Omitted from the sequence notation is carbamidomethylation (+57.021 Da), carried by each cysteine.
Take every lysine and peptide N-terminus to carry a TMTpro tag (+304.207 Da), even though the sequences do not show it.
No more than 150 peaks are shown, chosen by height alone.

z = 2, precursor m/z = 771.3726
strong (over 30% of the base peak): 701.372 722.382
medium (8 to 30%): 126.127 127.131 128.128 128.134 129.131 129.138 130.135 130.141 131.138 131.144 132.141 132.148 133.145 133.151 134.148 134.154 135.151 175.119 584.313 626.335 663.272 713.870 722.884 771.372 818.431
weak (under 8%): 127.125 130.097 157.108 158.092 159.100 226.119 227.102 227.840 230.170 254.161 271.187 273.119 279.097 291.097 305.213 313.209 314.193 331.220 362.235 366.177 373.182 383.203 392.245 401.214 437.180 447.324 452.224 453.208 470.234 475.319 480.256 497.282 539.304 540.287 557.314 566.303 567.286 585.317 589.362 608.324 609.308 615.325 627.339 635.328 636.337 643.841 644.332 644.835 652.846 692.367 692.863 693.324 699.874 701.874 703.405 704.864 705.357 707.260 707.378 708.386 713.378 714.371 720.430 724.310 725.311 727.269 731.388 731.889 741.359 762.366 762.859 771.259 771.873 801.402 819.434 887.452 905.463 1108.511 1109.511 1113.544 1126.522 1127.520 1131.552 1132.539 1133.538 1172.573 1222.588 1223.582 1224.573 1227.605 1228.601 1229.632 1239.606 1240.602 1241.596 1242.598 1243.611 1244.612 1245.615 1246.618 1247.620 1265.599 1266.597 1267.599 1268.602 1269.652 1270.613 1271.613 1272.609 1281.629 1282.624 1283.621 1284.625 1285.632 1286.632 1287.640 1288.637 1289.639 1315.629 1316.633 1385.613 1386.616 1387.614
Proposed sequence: GLNNDS(ph)PERR
Posterior probability: 0.99
PTMs: phosphorylation on S6; Calculated mass: 1540.7320 Da; Explained intensity: 64%; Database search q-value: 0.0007; From protein: SLIT-ROBO Rho GTPase-activating protein 1 (SRGAP1, Q7Z6B7); Residues: 901-910; Organism: Homo sapiens
Peaks accounted for: tag reporter at 126.127 | tag reporter at 127.125 | tag reporter at 127.131 | tag reporter at 128.128 | tag reporter at 128.134 | tag reporter at 129.131 | tag reporter at 129.138 | tag reporter at 130.135 | tag reporter at 130.141 | tag reporter at 131.138 | tag reporter at 131.144 | tag reporter at 132.141 | tag reporter at 132.148 | tag reporter at 133.145 | tag reporter at 133.151 | tag reporter at 134.148 | tag reporter at 134.154 | tag reporter at 135.151 | y1-H2O at 157.108 | y1-NH3 at 158.092 | y1 at 175.119 | int PE at 227.102 | whole tag at 305.213 | y2-H2O at 313.209 | y2-NH3 at 314.193 | y2 at 331.220 | b1 at 362.235 | int PER at 383.203 | a2 at 447.324 | b2 at 475.319 | y4-H2O at 539.304 | y4-NH3 at 540.287 | y4 at 557.314 | b3 at 589.362 | y5-H3PO4 at 626.335 | y5-H3PO4 isotope at 627.339 | b9-H3PO4++ at 635.328 | b4 at 703.405 | precursor-H3PO4++ at 722.382 | precursor-H3PO4++ isotope at 722.884 | y5 at 724.310 | y5 isotope at 725.311 | y6-H3PO4 at 741.359 | precursor-H2O++ at 762.366 | precursor-NH3++ at 762.859 | precursor++ at 771.372 | precursor++ isotope at 771.873 | b5-NH3 at 801.402 | b5 at 818.431 | b5 isotope at 819.434 | b6-H3PO4 at 887.452 | b8-H3PO4 at 1113.544 | b9-H3PO4 at 1269.652

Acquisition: This sample is of Homo sapiens origin. Conditions of this sample: method: TMTpro 18-plex, Orbitrap HCD MS2. The digesting enzyme was trypsin. Frag. method: HCD.